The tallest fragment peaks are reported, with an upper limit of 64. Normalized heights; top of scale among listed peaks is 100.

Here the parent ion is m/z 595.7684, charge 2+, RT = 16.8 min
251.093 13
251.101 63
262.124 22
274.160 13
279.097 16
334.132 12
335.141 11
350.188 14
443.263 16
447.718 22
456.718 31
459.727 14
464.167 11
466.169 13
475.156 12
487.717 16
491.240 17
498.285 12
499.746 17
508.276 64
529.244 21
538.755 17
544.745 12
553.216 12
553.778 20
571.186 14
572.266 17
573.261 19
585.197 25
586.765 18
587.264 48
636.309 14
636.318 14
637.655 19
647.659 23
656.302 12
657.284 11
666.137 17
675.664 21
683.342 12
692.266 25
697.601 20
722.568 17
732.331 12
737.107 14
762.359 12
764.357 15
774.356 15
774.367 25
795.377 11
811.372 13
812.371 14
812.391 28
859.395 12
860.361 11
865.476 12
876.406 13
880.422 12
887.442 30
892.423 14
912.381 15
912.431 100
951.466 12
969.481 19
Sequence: DYTEEDYKK
P(correct): 75%
Not ruled out: none
Fragment matches: 811.372 -> y6; 912.431 -> y7; 456.718 -> y7(2+); 279.097 -> b2; 447.718 -> y7-18(2+); 529.244 -> y8-18(2+); 251.101 -> a2; 586.765 -> parent-18(2+)

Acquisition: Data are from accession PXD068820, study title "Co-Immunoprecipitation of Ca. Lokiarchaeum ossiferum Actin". The analysed material came from Candidatus Lokiarchaeum ossiferum. Experimental condition: material: formaldehyde-crosslinked cell lysate; treatment: anti-Lokiactin antibody pull-down; extract: immunoprecipitation, on-bead digest. Proteins were cut into peptides with trypsin. Data were collected on timsTOF HT.